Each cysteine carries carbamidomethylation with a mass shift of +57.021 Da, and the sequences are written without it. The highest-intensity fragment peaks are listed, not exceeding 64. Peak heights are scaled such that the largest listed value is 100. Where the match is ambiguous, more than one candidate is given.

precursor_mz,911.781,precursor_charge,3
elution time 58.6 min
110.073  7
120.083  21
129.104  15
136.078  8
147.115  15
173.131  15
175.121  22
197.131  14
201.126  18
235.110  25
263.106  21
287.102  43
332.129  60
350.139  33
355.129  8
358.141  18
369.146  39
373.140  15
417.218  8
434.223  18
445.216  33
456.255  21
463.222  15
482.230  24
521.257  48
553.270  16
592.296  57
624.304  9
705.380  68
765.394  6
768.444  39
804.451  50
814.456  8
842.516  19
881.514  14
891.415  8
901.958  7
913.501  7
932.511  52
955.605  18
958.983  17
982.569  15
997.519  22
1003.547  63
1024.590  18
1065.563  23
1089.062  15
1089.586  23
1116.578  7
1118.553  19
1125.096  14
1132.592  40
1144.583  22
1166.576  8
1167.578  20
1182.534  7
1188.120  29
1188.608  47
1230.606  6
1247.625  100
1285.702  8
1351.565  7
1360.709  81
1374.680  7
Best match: [+42.0106]-WLLGAGAEADFSILDEAQVLASQMR (0.90)
Modified residues: acetylation on the N-terminus | Chemical formula: C121H189N31O39S | Matched intensity: 52% | Cleavages seen: 11 of 24 | Source protein: VWFA and cache domain-containing protein 1 (CACHD1, Q5VU97) | Location: 29-53 | Order not shown by the fragments: W1-I13, Q23-M24
Annotated peaks: {"120.08": "imm(F)", "173.13": "SI-CO internal", "175.12": "y1", "201.13": "SI internal", "235.11": "FS internal", "263.11": "DF internal", "332.13": "DFS-H2O internal", "350.14": "DFS internal", "434.22": "y3", "463.22": "DFSI internal", "521.26": "y4", "592.30": "y5", "705.38": "y6", "804.45": "y7", "932.51": "y8", "1003.55": "y9", "1132.59": "y10", "1247.63": "y11", "1360.71": "y12"}

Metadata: The sample comes from Homo sapiens. The peptide ions were fragmented by HCD.